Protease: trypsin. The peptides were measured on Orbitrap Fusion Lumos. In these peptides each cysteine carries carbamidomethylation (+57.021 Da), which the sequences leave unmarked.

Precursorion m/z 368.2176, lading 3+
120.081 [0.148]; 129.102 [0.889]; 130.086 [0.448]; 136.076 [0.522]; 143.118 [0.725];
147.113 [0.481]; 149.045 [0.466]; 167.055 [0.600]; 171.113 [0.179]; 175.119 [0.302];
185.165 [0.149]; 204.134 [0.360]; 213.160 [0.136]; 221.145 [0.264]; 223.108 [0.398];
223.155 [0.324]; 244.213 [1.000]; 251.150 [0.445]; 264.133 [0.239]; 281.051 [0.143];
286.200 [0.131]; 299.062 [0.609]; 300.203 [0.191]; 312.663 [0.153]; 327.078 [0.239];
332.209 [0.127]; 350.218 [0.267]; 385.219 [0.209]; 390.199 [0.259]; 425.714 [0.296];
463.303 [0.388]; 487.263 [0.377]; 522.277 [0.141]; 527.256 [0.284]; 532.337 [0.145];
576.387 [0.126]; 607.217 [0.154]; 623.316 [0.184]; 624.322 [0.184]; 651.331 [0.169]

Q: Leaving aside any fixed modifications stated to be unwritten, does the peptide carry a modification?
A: No, nothing to report.

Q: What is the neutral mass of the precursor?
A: (m/z − 1.00728) × 3 = 1101.631 Da.

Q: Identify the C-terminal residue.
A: K, lysine.

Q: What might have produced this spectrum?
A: HLVLIHGEGK - 0.99

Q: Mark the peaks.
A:
147.113 y1
204.134 y2
390.199 y4
527.256 y5
264.133 y5^2
251.150 b2
350.218 b3
463.303 b4
576.387 b5
129.102 y1-H2O
130.086 y1-NH3
623.316 y6-NH3
332.209 b3-H2O
223.155 a2

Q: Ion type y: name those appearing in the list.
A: y1, y2, y4 and y5.

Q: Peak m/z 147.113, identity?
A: The ion observed at m/z 147.113 is y1. It represents the last residue (K), charge 1+.

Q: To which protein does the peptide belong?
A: Cleavage and polyadenylation specificity factor 73 kDa subunit, putative (EHI_136170, C4M297), residues 421 to 430.